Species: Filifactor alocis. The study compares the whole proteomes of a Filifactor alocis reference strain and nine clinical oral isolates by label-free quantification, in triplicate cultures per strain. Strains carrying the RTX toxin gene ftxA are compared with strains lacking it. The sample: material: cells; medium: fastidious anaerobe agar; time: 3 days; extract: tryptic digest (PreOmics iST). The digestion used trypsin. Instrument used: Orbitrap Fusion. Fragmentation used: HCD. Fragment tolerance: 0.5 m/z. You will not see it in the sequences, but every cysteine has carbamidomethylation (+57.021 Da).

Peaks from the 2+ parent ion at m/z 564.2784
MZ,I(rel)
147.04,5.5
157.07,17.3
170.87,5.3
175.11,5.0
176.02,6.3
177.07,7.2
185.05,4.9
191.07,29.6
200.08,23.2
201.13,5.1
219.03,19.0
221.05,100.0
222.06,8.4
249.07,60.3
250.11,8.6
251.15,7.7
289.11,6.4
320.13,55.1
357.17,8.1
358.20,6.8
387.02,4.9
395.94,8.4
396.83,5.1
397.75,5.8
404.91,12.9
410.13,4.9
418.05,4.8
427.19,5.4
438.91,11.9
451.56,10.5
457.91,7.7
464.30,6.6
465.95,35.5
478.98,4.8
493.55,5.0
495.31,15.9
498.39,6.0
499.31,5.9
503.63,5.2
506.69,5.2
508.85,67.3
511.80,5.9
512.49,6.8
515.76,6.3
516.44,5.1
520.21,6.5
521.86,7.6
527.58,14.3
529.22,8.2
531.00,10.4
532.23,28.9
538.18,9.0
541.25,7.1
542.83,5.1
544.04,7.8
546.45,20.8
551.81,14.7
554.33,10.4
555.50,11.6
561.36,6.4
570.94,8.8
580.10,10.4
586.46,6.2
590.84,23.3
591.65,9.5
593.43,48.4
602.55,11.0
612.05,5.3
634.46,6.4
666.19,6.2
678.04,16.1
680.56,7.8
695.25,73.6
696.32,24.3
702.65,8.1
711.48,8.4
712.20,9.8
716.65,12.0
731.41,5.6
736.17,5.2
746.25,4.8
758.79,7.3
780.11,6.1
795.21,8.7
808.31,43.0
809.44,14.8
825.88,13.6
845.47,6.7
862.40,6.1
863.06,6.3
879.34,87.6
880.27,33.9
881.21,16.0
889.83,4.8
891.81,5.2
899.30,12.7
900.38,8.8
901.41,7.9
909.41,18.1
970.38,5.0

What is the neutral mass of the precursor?
1126.542 Da; that is (m/z − 1.00728) times 2.

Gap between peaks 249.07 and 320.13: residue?
Subtraction gives 71.06, which matches the residue mass of alanine (A) (71.04).

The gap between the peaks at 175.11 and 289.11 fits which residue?
A gap of 114.00 fits asparagine (N), residue mass 114.04.

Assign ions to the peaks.
| m/z | ion |
|---|---|
| 175.11 | y1 |
| 289.11 | y2 |
| 532.23 | y4 |
| 695.25 | y5 |
| 808.31 | y6 |
| 404.91 | y6^2 |
| 879.34 | y7 |
| 249.07 | b2 |
| 320.13 | b3 |
| 157.07 | y1-18 |
| 862.40 | y7-17 |
| 221.05 | a2 |
| 555.50 | prec-18^2 |
| 696.32 | y5 13C |
| 809.44 | y6 13C |
| 880.27 | y7 13C |

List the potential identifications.
TFAIYNENR 0.99

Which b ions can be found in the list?
b2 and b3.

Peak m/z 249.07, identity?
Assignment for m/z 249.07: b2, i.e. the first 2 residues (TF), charge 1+.

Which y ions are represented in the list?
y1, y2, y4, y5, y6 and y7.

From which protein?
2-hydroxyglutaryl-CoA dehydratase D-component (hgdB, D6GTN6), residues 166 to 174.